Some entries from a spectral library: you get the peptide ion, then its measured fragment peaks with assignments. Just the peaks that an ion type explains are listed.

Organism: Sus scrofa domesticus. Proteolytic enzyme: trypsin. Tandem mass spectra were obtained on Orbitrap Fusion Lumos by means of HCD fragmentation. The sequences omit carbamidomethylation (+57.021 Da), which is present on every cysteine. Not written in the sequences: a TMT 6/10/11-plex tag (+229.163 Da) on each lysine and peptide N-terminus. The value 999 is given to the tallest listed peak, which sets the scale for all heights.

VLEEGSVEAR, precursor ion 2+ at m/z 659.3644
• productMz = 230.170; relInt = 999; ann = whole tag
• productMz = 246.156; relInt = 674; ann = y2
• productMz = 175.119; relInt = 437; ann = y1
• productMz = 844.462; relInt = 435; ann = b6
• productMz = 329.239; relInt = 381; ann = b1
• productMz = 989.490; relInt = 328; ann = y9
• productMz = 301.244; relInt = 293; ann = a1
• productMz = 618.321; relInt = 290; ann = y6
• productMz = 571.366; relInt = 289; ann = b3
• productMz = 757.430; relInt = 234; ann = b5
• productMz = 747.363; relInt = 209; ann = y7
• productMz = 826.452; relInt = 200; ann = b6-H2O
• productMz = 442.323; relInt = 186; ann = b2
• productMz = 816.467; relInt = 163; ann = a6
• productMz = 158.092; relInt = 146; ann = y1-NH3
• productMz = 876.406; relInt = 146; ann = y8
• productMz = 700.409; relInt = 143; ann = b4
• productMz = 229.129; relInt = 124; ann = y2-NH3
• productMz = 1072.572; relInt = 112; ann = b8
• productMz = 943.530; relInt = 108; ann = b7
• productMz = 915.536; relInt = 70; ann = a7
• productMz = 925.519; relInt = 69; ann = b7-H2O
• productMz = 243.134; relInt = 55; ann = int. LE
• productMz = 672.414; relInt = 54; ann = a4
• productMz = 543.371; relInt = 53; ann = a3
• productMz = 358.173; relInt = 38; ann = y3-NH3
• productMz = 187.108; relInt = 37; ann = int. SV
• productMz = 414.328; relInt = 36; ann = a2
• productMz = 729.352; relInt = 35; ann = y7-H2O
• productMz = 375.199; relInt = 31; ann = y3
• productMz = 650.360; relInt = 30; ann = p-H2O^2+
• productMz = 858.395; relInt = 29; ann = y8-H2O
• productMz = 1044.576; relInt = 28; ann = a8
• productMz = 229.118; relInt = 27; ann = int. VE
• productMz = 474.267; relInt = 27; ann = y4
• productMz = 373.172; relInt = 26; ann = int. EGSV
• productMz = 372.177; relInt = 26; ann = int. LEE
• productMz = 215.139; relInt = 26; ann = int. LE-CO
• productMz = 561.300; relInt = 26; ann = y5
• productMz = 241.082; relInt = 26; ann = int. EE-H2O
• productMz = 112.087; relInt = 24; ann = imm. R-NH3
• productMz = 259.093; relInt = 24; ann = int. EE
• productMz = 256.093; relInt = 24; ann = int. EGS-H2O
• productMz = 457.240; relInt = 23; ann = y4-NH3
• productMz = 316.114; relInt = 22; ann = int. EEG
• productMz = 274.103; relInt = 20; ann = int. EGS
• productMz = 601.294; relInt = 20; ann = y6-NH3
• productMz = 971.480; relInt = 20; ann = y9-H2O
Reliability: 0.99

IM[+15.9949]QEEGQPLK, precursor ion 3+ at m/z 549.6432
• productMz = 230.170; relInt = 999; ann = whole tag
• productMz = 376.275; relInt = 549; ann = y1
• productMz = 586.412; relInt = 269; ann = y3
• productMz = 489.359; relInt = 179; ann = y2
• productMz = 343.254; relInt = 143; ann = b1
• productMz = 490.289; relInt = 117; ann = b2
• productMz = 315.259; relInt = 78; ann = a1
• productMz = 618.348; relInt = 77; ann = b3
• productMz = 683.392; relInt = 66; ann = b4-CH4SO
• productMz = 747.390; relInt = 61; ann = b4
• productMz = 426.291; relInt = 57; ann = b2-CH4SO
• productMz = 554.350; relInt = 44; ann = b3-CH4SO
• productMz = 293.709; relInt = 39; ann = y3^2+
• productMz = 869.457; relInt = 34; ann = b6-CH4SO
• productMz = 812.435; relInt = 33; ann = b5-CH4SO
• productMz = 359.249; relInt = 32; ann = y1-NH3
• productMz = 590.353; relInt = 29; ann = a3
• productMz = 876.432; relInt = 26; ann = b5
• productMz = 933.455; relInt = 18; ann = b6
Reliability: 0.99

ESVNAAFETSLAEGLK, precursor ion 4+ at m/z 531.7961
• productMz = 376.276; relInt = 999; ann = y1
• productMz = 659.356; relInt = 696; ann = b4
• productMz = 801.430; relInt = 570; ann = b6
• productMz = 546.381; relInt = 539; ann = y3
• productMz = 730.393; relInt = 466; ann = b5
• productMz = 120.081; relInt = 360; ann = imm. F
• productMz = 545.313; relInt = 295; ann = b3
• productMz = 446.245; relInt = 293; ann = b2
• productMz = 230.170; relInt = 291; ann = whole tag
• productMz = 489.360; relInt = 239; ann = y2
• productMz = 675.424; relInt = 224; ann = y4
• productMz = 746.461; relInt = 205; ann = y5
• productMz = 277.118; relInt = 158; ann = int. FE
• productMz = 948.499; relInt = 107; ann = b7
• productMz = 657.414; relInt = 98; ann = y4-H2O
• productMz = 702.398; relInt = 98; ann = a5
• productMz = 517.319; relInt = 96; ann = a3
• productMz = 249.123; relInt = 83; ann = int. FE-CO
• productMz = 359.213; relInt = 80; ann = b1
• productMz = 240.097; relInt = 79; ann = int. AEG-H2O
• productMz = 784.404; relInt = 74; ann = b6-NH3
• productMz = 428.234; relInt = 67; ann = b2-H2O
• productMz = 360.155; relInt = 65; ann = int. FET-H2O
• productMz = 201.086; relInt = 59; ann = int. AE
• productMz = 631.361; relInt = 57; ann = a4
• productMz = 773.436; relInt = 55; ann = a6
• productMz = 418.250; relInt = 46; ann = a2
• productMz = 173.128; relInt = 45; ann = int. SL-CO
• productMz = 1077.542; relInt = 41; ann = b8
• productMz = 859.544; relInt = 39; ann = y6
• productMz = 173.092; relInt = 36; ann = int. AE-CO
• productMz = 258.108; relInt = 33; ann = int. AEG
• productMz = 201.123; relInt = 32; ann = int. SL
• productMz = 378.166; relInt = 29; ann = int. FET
• productMz = 1247.611; relInt = 28; ann = b10-H2O
• productMz = 931.471; relInt = 27; ann = b7-NH3
• productMz = 946.575; relInt = 24; ann = y7
• productMz = 920.502; relInt = 23; ann = a7
• productMz = 331.218; relInt = 22; ann = a1
Reliability: 0.99

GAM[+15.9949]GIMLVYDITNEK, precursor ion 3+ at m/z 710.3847
• productMz = 230.170; relInt = 999; ann = whole tag
• productMz = 806.409; relInt = 698; ann = b6
• productMz = 675.369; relInt = 473; ann = b5
• productMz = 376.276; relInt = 434; ann = y1
• productMz = 720.408; relInt = 323; ann = y4
• productMz = 919.493; relInt = 289; ann = b7
• productMz = 619.361; relInt = 231; ann = y3
• productMz = 562.285; relInt = 219; ann = b4
• productMz = 742.411; relInt = 207; ann = b6-CH4SO
• productMz = 505.318; relInt = 184; ann = y2
• productMz = 855.495; relInt = 173; ann = b7-CH4SO
• productMz = 611.371; relInt = 163; ann = b5-CH4SO
• productMz = 417.245; relInt = 147; ann = y5^2+
• productMz = 136.076; relInt = 135; ann = imm. Y
• productMz = 647.373; relInt = 99; ann = a5
• productMz = 948.518; relInt = 93; ann = y6
• productMz = 833.492; relInt = 92; ann = y5
• productMz = 1111.581; relInt = 91; ann = y7
• productMz = 358.228; relInt = 70; ann = b2
• productMz = 505.264; relInt = 62; ann = b3
• productMz = 1018.560; relInt = 59; ann = b8
• productMz = 498.287; relInt = 56; ann = b4-CH4SO
• productMz = 954.563; relInt = 51; ann = b8-CH4SO
• productMz = 602.335; relInt = 47; ann = y3-NH3
Reliability: 0.99